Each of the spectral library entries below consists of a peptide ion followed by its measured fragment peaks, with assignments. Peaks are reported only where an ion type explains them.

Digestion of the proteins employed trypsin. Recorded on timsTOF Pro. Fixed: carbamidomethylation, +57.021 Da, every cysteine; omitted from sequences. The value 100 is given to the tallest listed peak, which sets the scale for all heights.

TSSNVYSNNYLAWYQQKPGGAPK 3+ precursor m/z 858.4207
244.163 2 y2
301.149 3 internal SNV
372.150 6 b4-H2O
390.161 10 b4
461.233 6 a5
471.217 2 b5-H2O
472.202 6 b5-NH3
479.186 5 internal YSNN
489.227 15 b5
526.297 16 y6
549.240 2 internal AWYQ
634.283 4 b6-H2O
652.291 4 b6
654.392 4 y7
665.846 3 y12 2+
722.390 2 y13 2+
739.330 2 b7
782.449 8 y8
836.347 2 b8-NH3
893.485 3 y9-NH3
910.509 5 y9
1073.570 13 y10
1149.565 9 y20 2+
1259.649 15 y11
1330.685 8 y12
1834.917 14 y16
1921.953 41 y17
2067.999 9 y18-NH3
2085.012 100 y18
2184.087 20 y19
2298.125 14 y20
2367.145 6 y21-H2O
2385.157 16 y21
2573.242 10 prec
Probability correct: 0.99

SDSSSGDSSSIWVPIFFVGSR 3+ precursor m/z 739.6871
319.173 2 y3
347.121 1 internal SSGD
359.123 1 b4-H2O
377.125 1 b4
418.237 3 y4
446.152 2 b5-H2O
503.167 3 b6-H2O
511.294 1 y9 2+
521.184 1 b6
565.307 7 y5
636.208 3 b7
712.377 33 y6
723.247 2 b8
792.264 4 b9-H2O
810.269 2 b9
825.459 11 y7
879.295 6 b10-H2O
897.302 1 b10
922.511 100 y8
992.378 12 b11-H2O
1010.387 9 b11
1021.581 6 y9
1178.459 5 b12-H2O
1196.456 4 b12
1207.658 2 y10
1208.660 2 y10 isotope
1295.539 2 b13
Probability correct: 0.99

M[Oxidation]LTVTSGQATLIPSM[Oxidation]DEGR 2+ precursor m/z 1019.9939
261.124 4 b2
362.173 2 b3
443.231 4 b4-H2O
461.241 2 b4
544.279 4 b5-H2O
562.289 3 b5
743.331 7 y7-CH4SO
789.311 2 y7-H2O
807.326 100 y7
834.393 7 b8
887.421 1 b9-H2O
889.930 2 y17 2+
905.439 5 b9
920.414 19 y8
946.487 2 y18 2+
1033.499 4 y9
1101.559 6 b11-H2O
1119.568 2 b11
1134.539 4 y10
1205.583 5 y11
1214.651 2 b12-H2O
1215.641 3 b12-NH3
1232.648 23 b12
1678.813 2 b16
2038.964 85 prec
Probability correct: 0.99

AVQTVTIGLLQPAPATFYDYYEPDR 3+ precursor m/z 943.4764
299.169 5 b3
382.205 11 b4-H2O
387.198 12 y3
400.224 5 b4
481.276 6 b5-H2O
499.288 11 b5
582.322 11 b6-H2O
600.330 20 b6
634.266 5 y9 2+
679.303 14 y5
695.405 34 b7-H2O
713.417 14 b7
752.429 8 b8-H2O
842.374 11 y6
865.518 6 b9-H2O
883.520 27 b9
916.906 4 y15 2+
917.409 8 y15 2+ isotope
957.388 8 y7
964.932 4 y16-NH3 2+
978.608 5 b10-H2O
996.602 30 b10
1120.460 22 y8
1124.667 11 b11
1265.619 7 y22 2+
1536.660 100 y12
1704.749 65 y14
1945.896 9 y16
2115.993 16 y18
2229.069 14 y19
2330.128 29 y20
Probability correct: 0.99